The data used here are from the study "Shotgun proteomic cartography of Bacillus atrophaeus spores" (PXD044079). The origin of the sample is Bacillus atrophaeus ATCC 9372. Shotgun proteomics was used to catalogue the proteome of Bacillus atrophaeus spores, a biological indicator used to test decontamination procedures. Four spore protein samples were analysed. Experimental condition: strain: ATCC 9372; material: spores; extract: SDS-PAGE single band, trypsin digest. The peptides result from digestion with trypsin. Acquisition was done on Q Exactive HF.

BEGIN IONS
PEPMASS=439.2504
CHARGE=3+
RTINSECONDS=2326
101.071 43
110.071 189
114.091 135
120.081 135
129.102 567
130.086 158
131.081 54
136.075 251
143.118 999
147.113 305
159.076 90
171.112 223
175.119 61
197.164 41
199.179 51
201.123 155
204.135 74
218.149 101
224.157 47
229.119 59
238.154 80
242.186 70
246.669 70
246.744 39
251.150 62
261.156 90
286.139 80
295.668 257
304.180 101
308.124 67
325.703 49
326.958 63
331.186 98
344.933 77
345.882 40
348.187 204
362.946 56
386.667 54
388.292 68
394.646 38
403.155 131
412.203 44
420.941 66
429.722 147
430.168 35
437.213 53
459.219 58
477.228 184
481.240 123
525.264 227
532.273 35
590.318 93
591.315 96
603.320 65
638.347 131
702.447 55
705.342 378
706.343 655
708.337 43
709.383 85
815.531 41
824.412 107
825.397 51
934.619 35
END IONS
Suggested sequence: KIIHDALSGYAK - 99%
PTMs: none | Chemical formula: C60H98N16O17 | Error: -0.2 ppm | Intensity explained: 38% | Bonds covered: 8 of 11 | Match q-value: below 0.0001 | Organism: Bacillus atrophaeus | Neutral mass: 1314.729 Da | Order taken from the database: K1-I2, S8-Y10
Fragment ions:
mz,ion
147.113,y1
218.149,y2
525.264,y5
638.347,y6
709.383,y7
824.412,y8
481.240,y9 2+
242.186,b2
246.669,b4 2+
304.180,b5 2+
129.102,y1-H2O
130.086,y1-NH3
201.123,y2-NH3
238.154,b4-NH3 2+
295.668,b5-NH3 2+
331.186,b6-NH3 2+
308.124,int. SGY
437.213,int. IHDA
110.071,imm H
136.075,imm Y
Likely co-fragmented peptide: GIDIESGGK [z=2] - b2 171.112, y2 204.135, y3 261.156, b3 286.139, y4 348.187, y5 477.228, y7 705.342